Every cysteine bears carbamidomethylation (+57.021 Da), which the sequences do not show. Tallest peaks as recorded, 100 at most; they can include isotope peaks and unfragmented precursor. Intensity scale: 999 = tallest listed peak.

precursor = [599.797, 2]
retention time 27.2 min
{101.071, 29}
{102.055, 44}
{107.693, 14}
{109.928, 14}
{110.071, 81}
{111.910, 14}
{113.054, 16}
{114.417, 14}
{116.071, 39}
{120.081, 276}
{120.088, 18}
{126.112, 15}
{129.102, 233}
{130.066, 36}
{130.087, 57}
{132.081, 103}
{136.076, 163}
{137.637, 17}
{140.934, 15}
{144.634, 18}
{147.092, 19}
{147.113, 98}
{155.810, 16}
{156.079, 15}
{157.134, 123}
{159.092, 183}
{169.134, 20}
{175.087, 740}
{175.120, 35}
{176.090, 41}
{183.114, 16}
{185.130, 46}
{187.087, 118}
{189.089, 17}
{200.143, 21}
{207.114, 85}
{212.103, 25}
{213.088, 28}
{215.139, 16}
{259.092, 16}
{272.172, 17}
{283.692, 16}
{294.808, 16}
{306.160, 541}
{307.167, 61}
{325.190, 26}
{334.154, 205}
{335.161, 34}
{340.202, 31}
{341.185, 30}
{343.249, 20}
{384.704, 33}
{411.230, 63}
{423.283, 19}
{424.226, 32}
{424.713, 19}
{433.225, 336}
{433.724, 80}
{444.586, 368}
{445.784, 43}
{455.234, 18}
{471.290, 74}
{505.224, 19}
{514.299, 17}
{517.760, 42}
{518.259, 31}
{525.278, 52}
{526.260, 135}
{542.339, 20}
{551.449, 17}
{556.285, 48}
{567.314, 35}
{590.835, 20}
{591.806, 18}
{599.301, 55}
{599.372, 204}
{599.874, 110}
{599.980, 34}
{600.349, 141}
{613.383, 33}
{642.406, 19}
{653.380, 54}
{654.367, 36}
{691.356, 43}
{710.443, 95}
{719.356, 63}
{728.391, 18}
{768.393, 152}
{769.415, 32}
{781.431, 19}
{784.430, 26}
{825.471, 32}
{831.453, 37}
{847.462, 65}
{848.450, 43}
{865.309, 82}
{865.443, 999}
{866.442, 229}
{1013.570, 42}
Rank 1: FWPNKN[Deamidated]TYK - 0.60 / FWPN[Deamidated]KNTYK - 0.35
Positional isomers that this scan does not fully resolve.
Peak identities (best match): 865.44 = y7, 306.16 = a2, 433.23 = y7^2, 120.08 = immonium F, 129.10 = y1-H2O, 866.44 = y7 isotope, 334.15 = b2, 159.09 = immonium W, 136.08 = immonium Y, 768.39 = y6, 526.26 = y4, 147.11 = y1, 433.72 = y7^2 isotope, 411.23 = y3, 307.17 = a2 isotope, 130.09 = y1-NH3, 517.76 = y8-NH3^2, 384.70 = y6^2, 424.23 = y7-H2O^2, 340.20 = internal PNK, 518.26 = y8-NH3^2 isotope, 212.10 = internal PN, 424.71 = y7-NH3^2

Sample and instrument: The sample was taken from Homo sapiens. The protein sample was treated with trypsin for digestion. How were the ions fragmented? By HCD.